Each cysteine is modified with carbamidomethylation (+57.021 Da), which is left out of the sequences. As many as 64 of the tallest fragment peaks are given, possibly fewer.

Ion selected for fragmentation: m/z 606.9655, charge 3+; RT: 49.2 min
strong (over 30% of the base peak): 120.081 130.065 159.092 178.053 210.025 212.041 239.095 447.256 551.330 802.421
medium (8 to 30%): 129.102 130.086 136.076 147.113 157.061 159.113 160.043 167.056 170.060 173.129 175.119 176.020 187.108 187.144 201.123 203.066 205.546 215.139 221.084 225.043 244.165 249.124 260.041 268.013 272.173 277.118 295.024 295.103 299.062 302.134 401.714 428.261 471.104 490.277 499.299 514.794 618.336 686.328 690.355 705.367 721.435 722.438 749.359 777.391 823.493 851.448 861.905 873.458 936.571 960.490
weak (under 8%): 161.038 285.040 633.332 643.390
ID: SDVASVNWSAPSQAFPR
Conf.: 99%
Modifications: none | Elemental formula: C80H119N23O26 | Mass error: +2.8 ppm | Share of listed intensity explained: 26% | Backbone bonds with an ion: 10 of 16 | Residues whose order the peaks leave open: S1-D2, A4-W8, A14-F15
Marked peaks: {"120.081": "imm F", "159.092": "imm W", "175.119": "y1", "203.066": "b2", "272.173": "y2", "302.134": "b3", "401.714": "y7++", "490.277": "y4", "618.336": "y5", "705.367": "y6", "802.421": "y7", "873.458": "y8", "960.490": "y9"}

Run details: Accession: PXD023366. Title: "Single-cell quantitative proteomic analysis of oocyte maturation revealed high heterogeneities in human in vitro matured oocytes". The sample derives from Homo sapiens. Proteolysis: trypsin. Spectra were acquired by HCD fragmentation; the instrument was Q Exactive HF.